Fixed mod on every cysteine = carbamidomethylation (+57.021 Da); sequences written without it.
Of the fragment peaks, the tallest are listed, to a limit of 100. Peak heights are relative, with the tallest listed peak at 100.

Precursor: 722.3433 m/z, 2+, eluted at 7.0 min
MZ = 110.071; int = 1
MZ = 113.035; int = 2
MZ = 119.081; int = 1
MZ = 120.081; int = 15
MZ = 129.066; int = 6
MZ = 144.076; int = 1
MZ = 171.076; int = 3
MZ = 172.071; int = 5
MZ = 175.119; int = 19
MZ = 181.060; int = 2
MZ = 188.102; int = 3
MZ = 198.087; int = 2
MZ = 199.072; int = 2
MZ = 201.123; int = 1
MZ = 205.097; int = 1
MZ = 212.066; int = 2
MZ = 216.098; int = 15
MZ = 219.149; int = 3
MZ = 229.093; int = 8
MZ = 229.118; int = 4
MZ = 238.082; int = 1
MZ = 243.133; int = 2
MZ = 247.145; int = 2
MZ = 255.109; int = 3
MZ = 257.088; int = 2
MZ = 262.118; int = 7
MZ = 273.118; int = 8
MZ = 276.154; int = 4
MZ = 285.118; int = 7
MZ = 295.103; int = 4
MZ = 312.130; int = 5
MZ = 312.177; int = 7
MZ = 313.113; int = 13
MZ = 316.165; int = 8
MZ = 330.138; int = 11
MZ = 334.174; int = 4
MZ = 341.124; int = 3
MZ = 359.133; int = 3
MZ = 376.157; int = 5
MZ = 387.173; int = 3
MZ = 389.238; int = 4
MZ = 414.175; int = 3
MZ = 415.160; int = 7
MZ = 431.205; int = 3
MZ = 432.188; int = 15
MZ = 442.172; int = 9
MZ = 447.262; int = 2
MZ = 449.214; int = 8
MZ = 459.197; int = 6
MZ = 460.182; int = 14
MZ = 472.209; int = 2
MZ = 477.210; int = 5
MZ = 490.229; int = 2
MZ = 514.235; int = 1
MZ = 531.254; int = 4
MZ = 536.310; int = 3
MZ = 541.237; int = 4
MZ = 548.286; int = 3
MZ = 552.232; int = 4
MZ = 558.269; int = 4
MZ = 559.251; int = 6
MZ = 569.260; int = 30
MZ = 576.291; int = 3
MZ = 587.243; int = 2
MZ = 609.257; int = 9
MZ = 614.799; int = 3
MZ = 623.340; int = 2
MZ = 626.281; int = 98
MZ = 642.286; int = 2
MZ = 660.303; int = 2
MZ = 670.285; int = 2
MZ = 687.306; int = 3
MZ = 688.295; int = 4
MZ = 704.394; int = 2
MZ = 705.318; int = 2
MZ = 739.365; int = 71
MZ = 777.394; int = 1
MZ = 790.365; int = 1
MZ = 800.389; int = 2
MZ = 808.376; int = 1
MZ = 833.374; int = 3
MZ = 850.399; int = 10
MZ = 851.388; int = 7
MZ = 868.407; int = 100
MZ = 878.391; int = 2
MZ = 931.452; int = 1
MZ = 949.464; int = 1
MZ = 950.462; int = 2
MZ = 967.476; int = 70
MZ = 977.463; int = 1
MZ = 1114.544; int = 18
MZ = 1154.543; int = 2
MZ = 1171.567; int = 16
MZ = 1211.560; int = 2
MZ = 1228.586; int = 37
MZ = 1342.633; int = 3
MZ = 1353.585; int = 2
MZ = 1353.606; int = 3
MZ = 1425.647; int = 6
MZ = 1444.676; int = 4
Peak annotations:
175.119 → y1
312.177 → y2
472.209 → y3
569.260 → y4
626.281 → y5
739.365 → y6
868.407 → y7
967.476 → y8
1114.544 → y9
1171.567 → y10
1228.586 → y11
614.799 → y11²⁺
1342.633 → y12
216.098 → b2
273.118 → b3
330.138 → b4
477.210 → b5
705.318 → b7
552.232 → y4-NH3
609.257 → y5-NH3
850.399 → y7-H2O
851.388 → y7-NH3
949.464 → y8-H2O
1154.543 → y10-NH3
1211.560 → y11-NH3
198.087 → b2-H2O
199.072 → b2-NH3
255.109 → b3-H2O
312.130 → b4-H2O
313.113 → b4-NH3
459.197 → b5-H2O
460.182 → b5-NH3
558.269 → b6-H2O
559.251 → b6-NH3
687.306 → b7-H2O
688.295 → b7-NH3
800.389 → b8-H2O
188.102 → a2
449.214 → a5
144.076 → internal NG-CO
172.071 → internal NG
201.123 → internal VE-CO
205.097 → internal GF
219.149 → internal FV-CO
229.093 → internal NGG
229.118 → internal VE
243.133 → internal EL
247.145 → internal FV
262.118 → internal GGF
110.071 → imm(H)
120.081 → imm(F)
Putative peptide: TNGGFVELGPCHR
Conf.: 0.99
Close rivals: n/a
Modified residues: only the fixed ones
Molecular formula: C61H94N20O19S
Monoisotopic mass: 1442.6725 Da
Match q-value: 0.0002
Order not shown by the fragments: none

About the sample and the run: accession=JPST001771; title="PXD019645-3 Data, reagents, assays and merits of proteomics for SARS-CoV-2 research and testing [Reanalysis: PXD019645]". The study provides deep proteomes of cell line models used in SARS-CoV-2 research (Calu-3, Caco-2, ACE2-transfected A549, Vero E6) and follows proteome changes upon SARS-CoV-2 infection of Vero E6 cells. It also builds spectral libraries for DIA and PRM assays of viral proteins. Sample conditions: material: cells. Digestion protease: trypsin. Run on Orbitrap Fusion Lumos.